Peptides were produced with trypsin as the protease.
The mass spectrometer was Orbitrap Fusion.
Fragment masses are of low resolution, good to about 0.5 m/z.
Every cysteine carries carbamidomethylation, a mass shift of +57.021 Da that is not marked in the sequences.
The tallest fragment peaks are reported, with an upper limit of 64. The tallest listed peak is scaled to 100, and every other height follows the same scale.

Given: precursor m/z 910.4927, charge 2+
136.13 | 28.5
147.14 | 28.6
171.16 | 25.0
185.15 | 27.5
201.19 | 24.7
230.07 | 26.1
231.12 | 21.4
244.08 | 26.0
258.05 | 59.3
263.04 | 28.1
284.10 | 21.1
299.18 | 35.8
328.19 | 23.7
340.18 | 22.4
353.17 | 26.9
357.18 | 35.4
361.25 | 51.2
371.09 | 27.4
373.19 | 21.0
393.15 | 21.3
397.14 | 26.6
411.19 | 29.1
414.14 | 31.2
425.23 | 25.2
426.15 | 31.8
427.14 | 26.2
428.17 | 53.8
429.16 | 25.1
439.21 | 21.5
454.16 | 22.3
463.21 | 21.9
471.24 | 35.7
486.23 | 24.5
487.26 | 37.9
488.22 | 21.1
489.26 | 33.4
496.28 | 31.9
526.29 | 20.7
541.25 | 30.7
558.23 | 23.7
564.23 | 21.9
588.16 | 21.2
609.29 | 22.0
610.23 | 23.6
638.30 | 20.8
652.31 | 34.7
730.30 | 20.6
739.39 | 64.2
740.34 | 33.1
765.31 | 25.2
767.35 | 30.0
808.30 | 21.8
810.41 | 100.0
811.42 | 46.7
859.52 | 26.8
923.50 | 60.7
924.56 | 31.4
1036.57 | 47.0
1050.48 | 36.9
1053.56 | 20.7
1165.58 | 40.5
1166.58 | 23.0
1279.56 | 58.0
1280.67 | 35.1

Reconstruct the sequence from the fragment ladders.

With a charge of 2+, the precursor at m/z 910.4927 amounts to 1818.971 Da as a neutral molecule.

The y series goes from the C-terminus, and its starting value is water plus a proton (19.018):
y1 147.14: +128.12 = K/Q
y3 361.25: +214.11 = tentatively D + V, or L/I + T, order unknown
y4 489.26: +128.01 = K/Q
y5 652.31: +163.05 = Y
y6 739.39: +87.08 = S
y7 810.41: +71.02 = A
y8 923.50: +113.09 = L/I
y9 1036.57: +113.07 = L/I
y10 1165.58: +129.01 = E
y11 1279.56: +113.98 = N
Taking the last y ion from MH+ leaves 540.42 = a gap of unknown composition

b ladder, read from the N-terminal end, beginning with a proton (1.007):
b2 171.16: +170.15 = tentatively A + V, or G + L/I, order unknown
b3 299.18: +128.02 = K/Q
b4 428.17: +128.99 = E
b5 541.25: +113.08 = L/I

Putting the steps together: <gap 170.15>(K/Q)ELNELLASY(K/Q)<gap 214.11>(K/Q). This is not a full sequence. L = Leu or Ile.

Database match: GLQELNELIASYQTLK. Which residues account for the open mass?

GL weighs 170.106, for the gap of 170.15.
TL weighs 214.132, for the gap of 214.11.
Its calculated mass is 1818.973 Da, and the precursor gives 1818.971.

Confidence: high, 99%
What each peak is: immonium Y at 136.13 | y1 at 147.14 | b2 at 171.16 | b3 at 299.18 | y3 at 361.25 | b4-NH3 at 411.19 | b4 at 428.17 | y4 at 489.26 | b5 at 541.25 | b6-NH3 at 638.30 | y5 at 652.31 | y6 at 739.39 | y6 isotope at 740.34 | b7-NH3 at 767.35 | y7 at 810.41 | y7 isotope at 811.42 | y8 at 923.50 | y8 isotope at 924.56 | y9 at 1036.57 | a10 at 1053.56 | y10 at 1165.58 | y10 isotope at 1166.58 | y11 at 1279.56 | y11 isotope at 1280.67